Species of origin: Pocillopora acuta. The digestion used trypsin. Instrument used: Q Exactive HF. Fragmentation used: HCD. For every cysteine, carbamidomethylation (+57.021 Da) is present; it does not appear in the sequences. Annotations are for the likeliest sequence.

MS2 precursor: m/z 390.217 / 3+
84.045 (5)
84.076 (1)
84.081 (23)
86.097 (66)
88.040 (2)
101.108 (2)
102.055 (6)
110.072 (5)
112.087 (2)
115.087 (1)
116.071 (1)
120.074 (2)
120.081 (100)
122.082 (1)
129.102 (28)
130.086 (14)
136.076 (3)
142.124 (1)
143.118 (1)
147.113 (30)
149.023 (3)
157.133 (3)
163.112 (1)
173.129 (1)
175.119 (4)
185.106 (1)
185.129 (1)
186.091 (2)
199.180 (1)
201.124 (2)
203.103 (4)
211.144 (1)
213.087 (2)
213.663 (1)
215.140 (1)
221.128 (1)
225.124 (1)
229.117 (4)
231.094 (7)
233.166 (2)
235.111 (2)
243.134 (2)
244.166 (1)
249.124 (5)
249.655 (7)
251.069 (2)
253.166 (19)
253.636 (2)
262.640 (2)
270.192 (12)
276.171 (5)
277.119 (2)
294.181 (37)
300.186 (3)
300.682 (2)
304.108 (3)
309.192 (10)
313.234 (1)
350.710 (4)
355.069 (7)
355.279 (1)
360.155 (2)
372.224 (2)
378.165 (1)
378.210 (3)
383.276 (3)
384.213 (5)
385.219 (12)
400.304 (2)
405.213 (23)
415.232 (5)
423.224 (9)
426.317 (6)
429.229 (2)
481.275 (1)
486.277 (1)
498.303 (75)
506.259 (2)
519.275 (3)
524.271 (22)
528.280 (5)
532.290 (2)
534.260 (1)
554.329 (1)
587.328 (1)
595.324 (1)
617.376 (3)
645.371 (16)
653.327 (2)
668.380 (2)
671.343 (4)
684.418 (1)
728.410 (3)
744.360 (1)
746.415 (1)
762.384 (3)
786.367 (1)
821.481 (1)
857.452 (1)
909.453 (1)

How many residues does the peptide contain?
Number of residues: 9.

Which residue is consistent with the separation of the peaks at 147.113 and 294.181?
The match is phenylalanine (F): gap 147.068, residue mass 147.068.

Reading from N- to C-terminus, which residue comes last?
Lysine [K].

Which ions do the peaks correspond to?
y1+ +K (147.113) | y2+ +F (294.181) | y3+ +E (423.224) | y4+ +T (524.271) | y4++ (262.640) | y5+ +F (671.343) | y6+ +D (786.367) | y8++ +RL (528.280) | b2+ +IR (270.192) | b3+ +L (383.276) | b4+ +D (498.303) | b4++ (249.655) | b5+ +F (645.371) | b6+ +T (746.415) | y1-H2O+ (129.102) | y1-NH3+ (130.086) | y2-H2O+ (276.171) | y3-H2O+ (405.213) | y4-H2O+ (506.259) | y4-H2O++ (253.636) | y5-H2O+ (653.327) | y8-H2O++ (519.275) | b2-NH3+ (253.166) | b4-NH3+ (481.275) | b6-H2O+ (728.410) | b7-H2O+ (857.452) | b7-H2O++ (429.229) | a3+ (355.279) | a5+ (617.376) | precursor-H2O+++ (384.213) | int LD-CO (201.124) | int FT-CO (221.128) | int LD (229.117) | int FT (249.124) | int EF (277.119) | int FTE-H2O (360.155) | int FTE (378.165) | int RLD (385.219) | int RLDF (532.290) | E-H2O immonium (84.045) | K-NH3 immonium (84.081) | L/I immonium (86.097) | D immonium (88.040) | K immonium (101.108) | E immonium (102.055) | R-NH3 immonium (112.087) | F immonium (120.081)

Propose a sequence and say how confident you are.
IRLDFTEFK
Match probability: 0.99

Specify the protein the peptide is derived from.
Sushi, von Willebrand factor type A, EGF and pentraxin domain-containing protein 1-like (PMEA_00032933, A0AAU9W4M3, Pocillopora meandrina), residues 2450 to 2458.

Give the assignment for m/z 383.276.
The peak at m/z 383.276 comes from b3+, that is, the first 3 residues (IRL), charge 1+.

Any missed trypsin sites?
1 skipped, after R2.